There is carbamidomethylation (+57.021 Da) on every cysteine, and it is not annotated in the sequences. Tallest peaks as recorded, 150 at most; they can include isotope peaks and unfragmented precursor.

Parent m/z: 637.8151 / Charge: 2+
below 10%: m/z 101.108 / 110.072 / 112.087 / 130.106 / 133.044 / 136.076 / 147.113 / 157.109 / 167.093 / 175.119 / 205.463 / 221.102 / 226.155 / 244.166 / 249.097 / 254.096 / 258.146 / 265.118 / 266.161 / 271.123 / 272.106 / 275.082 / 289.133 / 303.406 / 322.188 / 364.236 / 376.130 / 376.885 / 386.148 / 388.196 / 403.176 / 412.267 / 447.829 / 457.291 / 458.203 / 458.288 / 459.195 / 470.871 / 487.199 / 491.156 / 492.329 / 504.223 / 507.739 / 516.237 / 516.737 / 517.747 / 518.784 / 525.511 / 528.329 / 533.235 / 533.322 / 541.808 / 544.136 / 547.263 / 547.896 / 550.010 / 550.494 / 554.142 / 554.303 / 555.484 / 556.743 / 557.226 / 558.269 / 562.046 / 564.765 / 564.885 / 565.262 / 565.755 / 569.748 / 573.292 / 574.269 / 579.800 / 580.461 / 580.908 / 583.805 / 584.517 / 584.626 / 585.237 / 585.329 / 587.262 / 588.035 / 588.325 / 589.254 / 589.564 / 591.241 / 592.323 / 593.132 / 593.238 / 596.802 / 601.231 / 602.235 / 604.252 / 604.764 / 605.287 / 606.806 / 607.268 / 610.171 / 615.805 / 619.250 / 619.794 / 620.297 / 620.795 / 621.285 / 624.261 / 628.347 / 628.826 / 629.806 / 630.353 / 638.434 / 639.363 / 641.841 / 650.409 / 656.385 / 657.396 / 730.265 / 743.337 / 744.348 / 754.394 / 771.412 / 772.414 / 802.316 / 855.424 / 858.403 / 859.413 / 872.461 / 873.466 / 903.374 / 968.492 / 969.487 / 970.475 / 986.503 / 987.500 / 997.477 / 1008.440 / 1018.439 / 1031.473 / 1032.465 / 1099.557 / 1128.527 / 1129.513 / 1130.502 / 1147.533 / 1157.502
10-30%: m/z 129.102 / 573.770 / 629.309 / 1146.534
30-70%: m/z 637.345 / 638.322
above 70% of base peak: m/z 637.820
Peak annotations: y1 +K (147.113), y2 +P (244.166), y4 +GR (457.291), y5 +A (528.329), y6 +Q (656.385), y7 +D (771.412), y8 +T (872.461), y9 +N (986.503), y10 +C (1146.534), y10^2 (573.770), b2 +KC (289.133), b3 +N (403.176), b4 +T (504.223), b5 +D (619.250), b9 (1031.473), b9^2 (516.237), b10 +P (1128.527), b10^2 (564.765), y1-H2O (129.102), y2-H2O (226.155), y9-H2O (968.492), y10-NH3 (1129.513), y10-NH3^2 (565.262), b2-H2O (271.123), b2-NH3 (272.106), b3-NH3 (386.148), b4-NH3 (487.199), a1 (101.108), precursor-NH3^2 (629.309), precursor^2 (637.820), int CN (275.082), int CNT (376.130), int CNTD (491.156), R-NH3 immonium (112.087), C(cam) immonium (133.044), y1-H2O isotope (130.106), b9^2 isotope (516.737), y10^2 isotope (574.269), precursor-NH3^2 isotope (629.806), precursor^2 isotope (638.322), y7 isotope (772.414), y8 isotope (873.466), y9 isotope (987.500), y10 isotope (1147.533)
Candidate: KCNTDQAGRPK - 99%
PTMs: only the fixed ones; Molecular formula: C50H87N19O18S; Monoisotopic mass: 1273.6197 Da; Explained intensity: 71%; Cleavages seen: 9 of 10; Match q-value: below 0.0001; Protein match: DNA replication licensing factor MCM5 (MCM5, P33992); Position in protein: 196-206; Protein's organism: Homo sapiens; Precursor neutral mass: 1273.616 Da; Order not fixed by the main ion series: G8-R9

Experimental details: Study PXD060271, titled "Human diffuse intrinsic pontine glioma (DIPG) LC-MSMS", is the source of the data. Sample source (organism): Homo sapiens. The sample: material: cells; extract: anti-Flag immunoprecipitation. The protease used was trypsin. Recorded with HCD fragmentation (instrument: Q Exactive HF).